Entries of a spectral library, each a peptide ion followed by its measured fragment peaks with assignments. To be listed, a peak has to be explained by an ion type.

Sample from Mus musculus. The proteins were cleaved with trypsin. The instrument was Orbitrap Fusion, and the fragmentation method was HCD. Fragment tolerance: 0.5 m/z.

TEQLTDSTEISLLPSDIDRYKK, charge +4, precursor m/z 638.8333
129.07	32	y1-H2O
136.04	54	immonium Y
147.19	15	y1
203.04	19	a2
231.08	15	b2
331.25	6	a3
359.16	10	b3
472.25	10	b4
561.34	100	y9++
573.17	11	b5
617.91	47	y10++
674.43	21	y11++
717.77	44	y12++
774.47	34	y13++
839.09	16	y14++
848.41	19	a8
858.45	15	b8-H2O
987.39	12	b9-H2O
1005.47	12	b9
1103.63	5	y9-H2O
1121.53	33	y9
1122.55	16	y9 13C
1187.41	4	b11-H2O
1205.49	1	b11
1234.58	3	y10
1235.64	1	y10 13C
1413.56	2	b13-H2O
Assignment confidence: firm, 99%

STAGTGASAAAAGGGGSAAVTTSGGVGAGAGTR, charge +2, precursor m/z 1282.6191
175.16	22	y1
242.10	7	b3-H2O
333.17	13	y3
400.07	21	b5-H2O
461.10	29	y5
528.16	28	b7-H2O
532.22	17	y6
589.29	53	y7
633.28	14	b8
757.33	39	b10-H2O
758.21	22	b10-H2O 13C
802.29	27	y10
990.38	20	y12
1091.39	100	y13
1092.51	37	y13 13C
1476.76	7	y18
1590.80	15	y20
1647.66	57	y21
1648.79	55	y21 13C
1718.77	17	y22
1860.89	6	y24
Assignment confidence: firm, 99%

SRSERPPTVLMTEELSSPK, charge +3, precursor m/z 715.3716
129.05	23	y1-H2O
147.16	20	y1
226.10	13	b2-H2O or y2-H2O
244.14	70	y2 or b2
308.81	6	b5++
331.14	19	y3 or b3
418.18	9	y4
531.28	6	y5
709.55	36	p-H2O+++
743.04	27	b13++
807.51	57	b14++
863.99	21	b15++
890.40	14	y8
893.51	13	b8-H2O
898.55	20	b16-H2O++ or y16-H2O++
907.53	30	y16++ or b16++
941.85	18	b17-H2O++ or y17-H2O++
951.06	100	b17++ or y17++
1021.60	9	y9
1022.79	4	y9 13C
1106.61	3	b10-NH3
1134.62	6	y10
Assignment confidence: firm, 99%

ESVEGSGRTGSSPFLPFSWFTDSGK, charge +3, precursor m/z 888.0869
129.04	6	y1-H2O
159.04	10	immonium W
199.03	9	b2-H2O
217.15	23	b2
291.22	7	y3
298.20	11	b3-H2O
406.12	4	y4
507.14	7	y5
586.35	33	y10++
607.31	11	b13-H2O++
654.26	10	y6
690.01	11	b14++
802.27	4	b8
840.43	14	y7
927.34	21	y8
928.32	8	y8 13C
1047.42	15	b11
1069.42	5	b20-H2O++
1074.40	14	y9
1080.97	6	y20++
1109.64	17	y21++
1116.43	16	b12-H2O
1134.46	16	b12
1171.45	100	y10
1172.51	35	y10 13C
1174.23	13	y22++
1223.70	5	y23++
1284.67	8	y11
1285.79	5	y11 13C
1378.58	17	b14
1379.64	5	b14 13C
1491.66	19	b15
1492.59	6	b15 13C
Assignment confidence: firm, 99%